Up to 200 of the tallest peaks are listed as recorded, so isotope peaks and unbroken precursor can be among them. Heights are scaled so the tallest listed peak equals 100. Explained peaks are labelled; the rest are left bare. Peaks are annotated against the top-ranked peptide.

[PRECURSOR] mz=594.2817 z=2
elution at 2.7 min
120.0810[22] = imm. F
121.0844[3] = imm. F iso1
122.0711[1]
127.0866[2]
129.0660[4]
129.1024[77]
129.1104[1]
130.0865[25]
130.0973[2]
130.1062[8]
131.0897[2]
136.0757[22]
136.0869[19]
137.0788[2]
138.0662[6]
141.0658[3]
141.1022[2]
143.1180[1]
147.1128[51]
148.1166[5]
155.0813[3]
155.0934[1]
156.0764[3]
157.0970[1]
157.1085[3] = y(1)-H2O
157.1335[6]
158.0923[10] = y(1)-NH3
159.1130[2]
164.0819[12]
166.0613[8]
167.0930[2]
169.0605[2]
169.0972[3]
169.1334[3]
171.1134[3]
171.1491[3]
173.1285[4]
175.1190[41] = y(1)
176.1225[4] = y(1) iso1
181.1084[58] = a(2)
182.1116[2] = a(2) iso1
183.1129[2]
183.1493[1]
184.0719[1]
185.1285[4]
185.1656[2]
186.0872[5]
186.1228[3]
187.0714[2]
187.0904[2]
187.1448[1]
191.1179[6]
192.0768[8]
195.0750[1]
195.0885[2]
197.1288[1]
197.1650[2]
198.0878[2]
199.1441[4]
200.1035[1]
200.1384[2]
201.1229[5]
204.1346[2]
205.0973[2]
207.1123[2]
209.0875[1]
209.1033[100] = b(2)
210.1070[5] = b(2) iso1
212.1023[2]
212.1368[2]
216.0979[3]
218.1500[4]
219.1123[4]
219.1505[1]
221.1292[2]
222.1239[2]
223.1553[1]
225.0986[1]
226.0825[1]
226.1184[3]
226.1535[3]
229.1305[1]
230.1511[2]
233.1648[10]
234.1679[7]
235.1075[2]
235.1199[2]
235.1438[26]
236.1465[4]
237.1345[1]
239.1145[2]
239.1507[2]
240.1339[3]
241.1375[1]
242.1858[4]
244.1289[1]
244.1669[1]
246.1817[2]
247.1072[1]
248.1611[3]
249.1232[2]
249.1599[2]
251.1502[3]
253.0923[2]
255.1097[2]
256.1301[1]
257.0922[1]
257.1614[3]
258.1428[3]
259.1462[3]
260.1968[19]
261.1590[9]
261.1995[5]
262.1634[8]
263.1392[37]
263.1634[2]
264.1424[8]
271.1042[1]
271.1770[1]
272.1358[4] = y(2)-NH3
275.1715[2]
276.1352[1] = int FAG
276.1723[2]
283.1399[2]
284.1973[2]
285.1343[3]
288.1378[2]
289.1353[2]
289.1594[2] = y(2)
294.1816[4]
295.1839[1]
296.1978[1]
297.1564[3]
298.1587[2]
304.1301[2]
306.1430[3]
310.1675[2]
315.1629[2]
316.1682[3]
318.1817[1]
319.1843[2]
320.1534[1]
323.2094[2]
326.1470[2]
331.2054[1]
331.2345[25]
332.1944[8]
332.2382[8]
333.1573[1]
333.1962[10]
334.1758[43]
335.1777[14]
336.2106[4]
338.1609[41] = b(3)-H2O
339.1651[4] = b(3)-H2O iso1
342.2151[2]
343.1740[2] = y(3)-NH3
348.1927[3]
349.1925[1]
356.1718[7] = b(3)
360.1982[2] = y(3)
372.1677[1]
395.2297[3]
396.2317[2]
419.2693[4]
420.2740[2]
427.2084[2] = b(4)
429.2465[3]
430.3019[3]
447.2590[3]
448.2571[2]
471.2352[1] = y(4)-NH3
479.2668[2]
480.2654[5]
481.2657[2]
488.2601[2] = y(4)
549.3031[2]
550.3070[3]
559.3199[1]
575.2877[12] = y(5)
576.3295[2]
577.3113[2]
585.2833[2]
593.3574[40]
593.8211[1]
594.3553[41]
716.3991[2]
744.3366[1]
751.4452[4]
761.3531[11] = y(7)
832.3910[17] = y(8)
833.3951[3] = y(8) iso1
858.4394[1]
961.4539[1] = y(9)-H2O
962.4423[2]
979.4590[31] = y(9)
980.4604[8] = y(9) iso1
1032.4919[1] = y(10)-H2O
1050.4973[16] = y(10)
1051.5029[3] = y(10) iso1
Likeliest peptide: HAFAGESQANR (very strong, 99%)
Error: +0.8 ppm
Share of listed intensity explained: 32%
Bond coverage: 9 of 10
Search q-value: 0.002
Observed mass: 1186.549 Da
Order not fixed by the main ion series: G5-E6

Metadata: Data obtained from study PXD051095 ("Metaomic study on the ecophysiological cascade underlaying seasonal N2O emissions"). Sample conditions: organism: wastewater treatment plant microbial community; extract: total protein, tryptic peptides. Protease used: trypsin. MS instrument: Q Exactive Plus | fragmentation: HCD.